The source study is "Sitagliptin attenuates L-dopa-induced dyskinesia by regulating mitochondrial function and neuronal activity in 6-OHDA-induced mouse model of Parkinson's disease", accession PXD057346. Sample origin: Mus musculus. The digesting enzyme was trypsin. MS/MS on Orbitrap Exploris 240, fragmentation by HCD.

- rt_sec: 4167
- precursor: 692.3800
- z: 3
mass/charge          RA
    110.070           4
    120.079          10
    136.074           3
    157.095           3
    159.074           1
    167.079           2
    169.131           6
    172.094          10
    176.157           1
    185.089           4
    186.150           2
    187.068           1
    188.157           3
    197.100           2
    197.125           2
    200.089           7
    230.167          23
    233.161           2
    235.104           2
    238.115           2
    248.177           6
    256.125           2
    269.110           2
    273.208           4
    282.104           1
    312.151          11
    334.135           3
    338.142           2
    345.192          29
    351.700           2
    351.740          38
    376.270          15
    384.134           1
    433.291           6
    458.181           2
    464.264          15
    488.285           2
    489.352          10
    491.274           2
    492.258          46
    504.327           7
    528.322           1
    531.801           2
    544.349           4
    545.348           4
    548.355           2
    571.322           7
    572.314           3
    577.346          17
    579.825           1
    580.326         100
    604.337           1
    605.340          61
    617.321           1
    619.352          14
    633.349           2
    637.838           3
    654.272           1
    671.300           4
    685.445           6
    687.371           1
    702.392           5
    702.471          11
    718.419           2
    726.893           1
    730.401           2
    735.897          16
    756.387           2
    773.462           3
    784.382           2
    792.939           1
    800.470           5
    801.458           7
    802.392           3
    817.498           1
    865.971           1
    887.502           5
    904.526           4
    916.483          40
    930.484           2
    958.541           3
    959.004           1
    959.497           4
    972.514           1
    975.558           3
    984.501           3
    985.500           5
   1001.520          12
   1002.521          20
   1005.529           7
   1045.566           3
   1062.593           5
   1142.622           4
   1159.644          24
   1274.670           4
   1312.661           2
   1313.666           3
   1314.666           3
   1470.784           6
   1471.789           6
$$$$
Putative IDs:
* [TMT6plex]-DFLPVDPSASN[Deamidated]GRIK[TMT6plex] 0.99
Calculated monoisotopic mass: 2074.1465 Da; Error: -13.6 ppm; Explained intensity: 75%; Bond coverage: 13 of 14; Source protein: Receptor-type tyrosine-protein phosphatase S (Ptprs, B0V2N1)
Marked peaks: y1 +K[TMT6plex] (376.270) | y2 +I (489.352) | y4 +GR (702.471) | y4++ (351.740) | y5 +N[Deamidated] (817.498) | y6 +S (904.526) | y7 +A (975.558) | y7++ (488.285) | y8 +S (1062.593) | y8++ (531.801) | y9 +P (1159.644) | y9++ (580.326) | y10 +D (1274.670) | y10++ (637.838) | y11++ +V (687.371) | y12 +P (1470.784) | y12++ (735.897) | y14++ +FL (865.971) | b1 +[TMT6plex]-D (345.192) | b2 +F (492.258) | b3 +L (605.340) | b4 +P (702.392) | b5 +V (801.458) | b6 +D (916.483) | y4-NH3 (685.445) | y5-NH3 (800.470) | y6-NH3 (887.502) | y7-NH3 (958.541) | y8-NH3 (1045.566) | y9-NH3 (1142.622) | y9-H2O++ (571.322) | y12-H2O++ (726.893) | a2 (464.264) | a3 (577.346) | a5 (773.462) | internal-PS-CO (157.095) | internal-SA (159.074) | internal-PS-H2O (167.079) | internal-PV-CO (169.131) | internal-PS (185.089) | internal-PV (197.125) | internal-PSA-H2O (238.115) | internal-PSA (256.125) | internal-PVD (312.151) | internal-PSASN[Deamidated] (458.181) | F immonium (120.079) | tag ion (230.167) | y12 13C (1471.789)